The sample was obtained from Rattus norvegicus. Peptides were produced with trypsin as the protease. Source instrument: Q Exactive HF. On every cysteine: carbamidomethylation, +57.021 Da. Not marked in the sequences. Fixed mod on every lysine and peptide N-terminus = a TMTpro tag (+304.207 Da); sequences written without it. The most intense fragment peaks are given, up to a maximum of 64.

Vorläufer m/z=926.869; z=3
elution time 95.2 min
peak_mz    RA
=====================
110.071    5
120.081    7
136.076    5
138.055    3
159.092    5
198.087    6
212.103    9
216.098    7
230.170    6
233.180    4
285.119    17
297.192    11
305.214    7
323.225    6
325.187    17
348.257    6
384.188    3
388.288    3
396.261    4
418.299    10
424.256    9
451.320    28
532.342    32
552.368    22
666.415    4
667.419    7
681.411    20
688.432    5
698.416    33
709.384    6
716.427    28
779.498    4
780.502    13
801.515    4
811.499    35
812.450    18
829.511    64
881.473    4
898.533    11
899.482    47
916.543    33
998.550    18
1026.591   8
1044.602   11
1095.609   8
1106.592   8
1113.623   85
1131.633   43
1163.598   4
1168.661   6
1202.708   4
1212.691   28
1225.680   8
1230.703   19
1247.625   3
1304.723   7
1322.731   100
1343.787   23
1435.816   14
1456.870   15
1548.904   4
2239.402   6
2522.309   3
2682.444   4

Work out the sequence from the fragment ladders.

Since the precursor at m/z 926.869 has charge 3+, its neutral mass is 2777.585 Da.

y-ion ladder, read starting at the C-terminus, from H2O plus a proton (19.018):
y1 451.320: +432.302 = K(+304.21)
y2 552.368: +101.048 = T
y3 681.411: +129.043 = E
y4 812.450: +131.039 = M
y5 899.482: +87.032 = S
y6 998.550: +99.068 = V
y8 1168.661: +170.111 = a gap (could be A + V, or G + L/I, in either order)
y9 1225.680: +57.019 = G
y10 1322.731: +97.051 = P
y11 1435.816: +113.085 = L/I
y12 1548.904: +113.088 = L/I
Difference between MH+ and the last y ion: 1229.69 = an unread stretch

b series, read from the N-terminus, starting from a proton (1.007):
b1 418.299: +417.292 = L/I with the terminal +304.21
b2 532.342: +114.043 = N
b4 716.427: +184.085 = a gap (could be P + S, in either order)
b5 829.511: +113.084 = L/I
b6 916.543: +87.032 = S
b7 1044.602: +128.059 = Q
b8 1131.633: +87.031 = S
b9 1230.703: +99.070 = V
b10 1343.787: +113.084 = L/I
b11 1456.870: +113.083 = L/I

Combined: LN[gap 184.085]LSQSVLLPG[gap 170.111]VSMETK. These steps give only the mass of each gap. L = Leu or Ile.

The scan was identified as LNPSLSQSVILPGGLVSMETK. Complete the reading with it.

184.085 Da is PS, whose residues add up to 184.085.
170.111 Da is GL, whose residues add up to 170.106.
The peptide's calculated mass is 2777.586 Da.

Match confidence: 99%
Explained peaks: internal SQ-H2O (198.09) | internal NP (212.10) | internal SQ (216.10) | whole tag (305.21) | internal LPGG (325.19) | b1 (418.30) | internal PGGLV (424.26) | y1 (451.32) | b2 (532.34) | y2 (552.37) | y3 (681.41) | a4 (688.43) | b4-H2O (698.42) | b4 (716.43) | a5 (801.52) | b5-H2O (811.50) | y4 (812.45) | b5 (829.51) | y5-H2O (881.47) | b6-H2O (898.53) | y5 (899.48) | b6 (916.54) | y6 (998.55) | b7-H2O (1026.59) | b7 (1044.60) | b8-H2O (1113.62) | b8 (1131.63) | y8 (1168.66) | a9 (1202.71) | b9-H2O (1212.69) | y9 (1225.68) | b9 (1230.70) | y10-H2O (1304.72) | y10 (1322.73) | b10 (1343.79) | y11 (1435.82) | b11 (1456.87) | y12 (1548.90)